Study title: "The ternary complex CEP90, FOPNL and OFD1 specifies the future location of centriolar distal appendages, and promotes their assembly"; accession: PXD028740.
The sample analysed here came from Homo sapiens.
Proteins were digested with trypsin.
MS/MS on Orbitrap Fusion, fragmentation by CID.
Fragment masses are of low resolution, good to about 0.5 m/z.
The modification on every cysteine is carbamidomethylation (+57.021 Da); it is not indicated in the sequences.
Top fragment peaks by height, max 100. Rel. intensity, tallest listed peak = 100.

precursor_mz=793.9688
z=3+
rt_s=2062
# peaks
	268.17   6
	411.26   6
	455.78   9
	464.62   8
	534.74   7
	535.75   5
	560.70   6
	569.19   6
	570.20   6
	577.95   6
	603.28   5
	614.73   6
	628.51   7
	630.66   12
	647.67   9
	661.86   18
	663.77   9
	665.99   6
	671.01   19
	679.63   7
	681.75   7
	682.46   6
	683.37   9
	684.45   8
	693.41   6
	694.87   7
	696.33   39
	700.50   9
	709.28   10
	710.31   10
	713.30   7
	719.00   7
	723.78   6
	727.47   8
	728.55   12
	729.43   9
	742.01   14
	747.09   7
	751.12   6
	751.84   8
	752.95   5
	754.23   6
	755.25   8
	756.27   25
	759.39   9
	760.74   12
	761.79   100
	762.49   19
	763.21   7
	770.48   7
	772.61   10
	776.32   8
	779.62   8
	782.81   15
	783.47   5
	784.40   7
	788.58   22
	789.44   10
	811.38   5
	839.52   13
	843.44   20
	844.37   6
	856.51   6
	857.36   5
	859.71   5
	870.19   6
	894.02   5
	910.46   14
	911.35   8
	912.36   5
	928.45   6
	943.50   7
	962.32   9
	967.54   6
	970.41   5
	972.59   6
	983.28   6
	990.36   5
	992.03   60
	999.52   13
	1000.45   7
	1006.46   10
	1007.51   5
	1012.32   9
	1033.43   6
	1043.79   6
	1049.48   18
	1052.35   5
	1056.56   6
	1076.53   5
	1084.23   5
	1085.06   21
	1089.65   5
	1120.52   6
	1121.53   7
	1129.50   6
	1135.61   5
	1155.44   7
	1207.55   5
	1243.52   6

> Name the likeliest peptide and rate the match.
[Gln->pyro-Glu]-QHMDSSTSAASSSNYCNQM[Oxidation]M[Oxidation]K
Estimated confidence: 99%

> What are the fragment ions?
569.19 y4 | 683.37 y5 | 843.44 y6 | 1006.46 y7 | 1120.52 y8 | 1207.55 y9 | 762.49 y13 2+ | 856.51 y15 2+ | 943.50 y17 2+ | 770.48 b7 | 928.45 b9 | 999.52 b10 | 630.66 b13 2+ | 992.03 y18-H2O 2+ | 839.52 b8-H2O | 910.46 b9-H2O | 844.37 y6 isotope | 911.35 b9-H2O isotope | 1000.45 b10 isotope | 1007.51 y7 isotope